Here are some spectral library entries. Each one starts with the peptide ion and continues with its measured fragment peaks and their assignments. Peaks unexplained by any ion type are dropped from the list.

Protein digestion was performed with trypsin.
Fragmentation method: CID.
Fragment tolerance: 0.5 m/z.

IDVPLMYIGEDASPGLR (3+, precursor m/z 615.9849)
442.24 <3652> y4
451.41 <3894> y9++
473.35 <1137> b8++
507.88 <5308> y10++
529.23 <3298> y5
530.16 <941> y5 isotope
589.41 <10000> y11++
600.39 <1342> y6
654.99 <1238> y12++
659.39 <2156> b12++
669.33 <4727> b6
670.27 <1199> b6 isotope
715.36 <1226> y7
760.00 <3274> y14++
809.63 <1147> y15++
832.41 <3499> b7
833.42 <1719> b7 isotope
901.44 <2087> y9
945.50 <1533> b8
946.41 <913> b8 isotope
Est. probability: 99%

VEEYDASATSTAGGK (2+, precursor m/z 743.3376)
358.18 <2333> b3
520.19 <5256> y6
621.25 <9339> y7
629.54 <2916> y13++
636.25 <2931> b5
692.32 <9705> y8
707.22 <4910> b6
734.59 <9964> p-H2O++
776.28 <2732> b7-H2O
779.36 <10000> y9
780.50 <2697> y9 isotope
794.20 <2542> b7
850.51 <5544> y10
965.42 <9429> y11
1128.47 <4847> y12
1257.58 <6182> y13
Est. probability: 99%